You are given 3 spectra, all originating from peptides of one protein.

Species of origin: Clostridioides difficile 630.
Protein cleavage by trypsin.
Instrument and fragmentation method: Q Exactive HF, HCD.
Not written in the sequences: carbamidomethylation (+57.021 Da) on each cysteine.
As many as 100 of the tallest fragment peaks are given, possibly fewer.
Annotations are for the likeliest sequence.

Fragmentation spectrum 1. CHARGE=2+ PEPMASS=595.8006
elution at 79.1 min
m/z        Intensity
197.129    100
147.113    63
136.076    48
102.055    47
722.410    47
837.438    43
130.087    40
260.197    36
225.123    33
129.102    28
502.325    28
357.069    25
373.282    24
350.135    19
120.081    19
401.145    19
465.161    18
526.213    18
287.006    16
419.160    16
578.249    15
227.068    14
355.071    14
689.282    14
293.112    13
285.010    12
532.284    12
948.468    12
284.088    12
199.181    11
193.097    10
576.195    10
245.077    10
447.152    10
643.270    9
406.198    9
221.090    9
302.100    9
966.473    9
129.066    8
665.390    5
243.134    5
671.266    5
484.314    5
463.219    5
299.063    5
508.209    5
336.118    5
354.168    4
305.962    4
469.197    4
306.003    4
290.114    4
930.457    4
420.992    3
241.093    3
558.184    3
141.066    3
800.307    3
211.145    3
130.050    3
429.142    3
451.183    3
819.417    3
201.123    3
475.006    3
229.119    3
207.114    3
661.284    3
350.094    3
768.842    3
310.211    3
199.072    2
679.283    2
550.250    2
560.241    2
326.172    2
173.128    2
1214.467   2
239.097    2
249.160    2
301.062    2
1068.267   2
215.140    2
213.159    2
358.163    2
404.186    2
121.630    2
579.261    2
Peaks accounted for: a_2 (197.129), y_1 (147.113), immonium Y (136.076), immonium E (102.055), y_6 (722.410), y_7 (837.438), y_1-NH3 (130.087), y_2 (260.197), b_2 (225.123), y_1-H2O (129.102), y_4 (502.325), y_3 (373.282), int(GYE) (350.135), int(EDGY) (465.161), b_5 (526.213), int(ED-H2O) (227.068), b_6 (689.282), int(YE) (293.112), y_8-H2O (948.468), int(EDG-H2O) (284.088), int(ED) (245.077), int(YEL) (406.198), int(EDG) (302.100), y_8 (966.473), y_5 (665.390), int(LE) (243.134), b_6-H2O (671.266), y_4-H2O (484.314), int(GYEL) (463.219), b_5-H2O (508.209), int(DGY) (336.118), b_3 (354.168), b_4 (469.197), b_7-H2O (800.307), b_4-H2O (451.183), y_7-H2O (819.417), b_2-H2O (207.114), a_6 (661.284), a_3 (326.172), int(LE-CO) (215.140), int(LED) (358.163)
Peptide candidates:
1) [-17.0265]-QLEDGYELIK, 99%

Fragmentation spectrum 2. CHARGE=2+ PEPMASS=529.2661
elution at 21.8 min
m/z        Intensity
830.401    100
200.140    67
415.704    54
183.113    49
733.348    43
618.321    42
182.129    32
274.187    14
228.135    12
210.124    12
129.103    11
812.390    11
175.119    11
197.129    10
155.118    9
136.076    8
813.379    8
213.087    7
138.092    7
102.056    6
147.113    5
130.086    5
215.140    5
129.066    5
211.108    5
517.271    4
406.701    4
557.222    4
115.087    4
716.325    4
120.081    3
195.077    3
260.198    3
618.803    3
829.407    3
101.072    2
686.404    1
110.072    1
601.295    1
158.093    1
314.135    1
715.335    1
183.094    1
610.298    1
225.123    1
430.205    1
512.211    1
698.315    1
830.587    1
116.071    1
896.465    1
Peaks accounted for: y_7 (830.401), a_2 (200.140), y_7 2+ (415.704), y_6 (733.348), y_5 (618.321), y_2 (274.187), b_2 (228.135), b_2-H2O (210.124), y_7-H2O (812.390), y_1 (175.119), int(VP) (197.129), y_7-NH3 (813.379), int(PD) (213.087), immonium E (102.056), b_2-NH3 (211.108), y_4 (517.271), y_7-H2O 2+ (406.701), int(PDTNE) (557.222), y_6-NH3 (716.325), a_1 (101.072), y_5-NH3 (601.295), y_1-NH3 (158.093), int(PDT) (314.135), y_6-H2O (715.335)
Peptide candidates:
1) QVPDTNEVR, 99%

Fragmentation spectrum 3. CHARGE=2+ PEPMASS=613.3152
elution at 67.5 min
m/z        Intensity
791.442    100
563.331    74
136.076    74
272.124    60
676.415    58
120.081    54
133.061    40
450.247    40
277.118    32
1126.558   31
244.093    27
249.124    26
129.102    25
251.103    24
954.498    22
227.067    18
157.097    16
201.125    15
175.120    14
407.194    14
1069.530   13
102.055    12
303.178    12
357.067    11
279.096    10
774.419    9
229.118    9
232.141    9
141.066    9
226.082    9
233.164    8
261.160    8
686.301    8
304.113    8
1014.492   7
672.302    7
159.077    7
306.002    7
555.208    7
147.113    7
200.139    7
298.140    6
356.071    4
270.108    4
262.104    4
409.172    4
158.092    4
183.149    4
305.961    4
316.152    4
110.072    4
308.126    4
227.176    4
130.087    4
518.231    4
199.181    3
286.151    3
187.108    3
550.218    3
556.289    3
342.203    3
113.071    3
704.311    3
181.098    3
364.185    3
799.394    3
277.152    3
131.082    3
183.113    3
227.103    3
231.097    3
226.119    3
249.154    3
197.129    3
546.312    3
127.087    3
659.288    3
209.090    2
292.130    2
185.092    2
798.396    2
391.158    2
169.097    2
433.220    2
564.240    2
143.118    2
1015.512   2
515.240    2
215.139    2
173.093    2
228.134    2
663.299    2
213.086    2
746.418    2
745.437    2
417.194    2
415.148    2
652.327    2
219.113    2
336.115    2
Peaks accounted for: y_7 (791.442), y_5 (563.331), immonium Y (136.076), b_3 (272.124), y_6 (676.415), immonium F (120.081), y_4 (450.247), y_10 (1126.558), a_2 (129.102), int(DY-CO) (251.103), y_8 (954.498), b_2 (157.097), int(DI-CO) (201.125), y_1 (175.120), y_9 (1069.530), y_3 (303.178), int(DY) (279.096), y_7-NH3 (774.419), int(DI) (229.118), y_2 (232.141), int(IF-CO) (233.164), int(IF) (261.160), y_1-NH3 (158.092), int(II) (227.176), int(II-CO) (199.181), y_3-NH3 (286.151), b_5 (550.218), int(DII) (342.203), y_4-NH3 (433.220), b_6 (663.299), int(FA) (219.113)
Peptide candidates:
1) VGDYDIIFAGR, 99%

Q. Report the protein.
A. Electron transfer flavoprotein small subunit (etfB1, Q188I4).

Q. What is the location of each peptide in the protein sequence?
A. QVPDTNEVR (9-17), VGDYDIIFAGR (109-119), QLEDGYELIK (160-169).

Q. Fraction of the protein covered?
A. 30 of its 261 residues (11%).